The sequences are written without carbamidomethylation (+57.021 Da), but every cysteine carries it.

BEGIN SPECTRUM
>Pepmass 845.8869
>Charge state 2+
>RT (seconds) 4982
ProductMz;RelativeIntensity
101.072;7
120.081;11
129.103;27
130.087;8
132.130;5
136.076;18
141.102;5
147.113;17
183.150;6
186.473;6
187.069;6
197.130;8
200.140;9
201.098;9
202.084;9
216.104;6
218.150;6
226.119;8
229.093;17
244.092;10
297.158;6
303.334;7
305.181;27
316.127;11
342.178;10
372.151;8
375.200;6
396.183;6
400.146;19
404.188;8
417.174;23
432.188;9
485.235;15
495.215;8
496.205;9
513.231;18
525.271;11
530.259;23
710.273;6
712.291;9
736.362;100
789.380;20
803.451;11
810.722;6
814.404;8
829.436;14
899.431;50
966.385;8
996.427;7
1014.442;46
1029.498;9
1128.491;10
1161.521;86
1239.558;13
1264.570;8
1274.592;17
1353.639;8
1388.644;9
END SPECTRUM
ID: TSNNLFDYPNGYSAK (high, 99%)
Formula: C75H107N19O26; Calculated monoisotopic mass: 1689.7635 Da; Explained intensity: 70%; Backbone bonds with an ion: 10 of 14; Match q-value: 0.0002
Peaks accounted for: y1 +K at 147.113; y2 +A at 218.150; y3 +S at 305.181; y5 +GY at 525.271; y7 +PN at 736.362; y8 +Y at 899.431; y9 +D at 1014.442; y10 +F at 1161.521; y11 +L at 1274.592; y12 +N at 1388.644; b4 at 417.174; b5 +L at 530.259; y1-H2O at 129.103; y1-NH3 at 130.087; y2-H2O at 200.140; y9-H2O at 996.427; b4-NH3 at 400.146; b5-NH3 at 513.231; int(NN-CO) at 201.098; int(SN) at 202.084; int(NN) at 229.093; int(SNN) at 316.127; int(NNL) at 342.178; int(NLF) at 375.200; int(YPNG) at 432.188; Imm-F at 120.081; Imm-Y at 136.076

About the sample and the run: Digestion of the proteins employed trypsin. The data were collected using HCD fragmentation.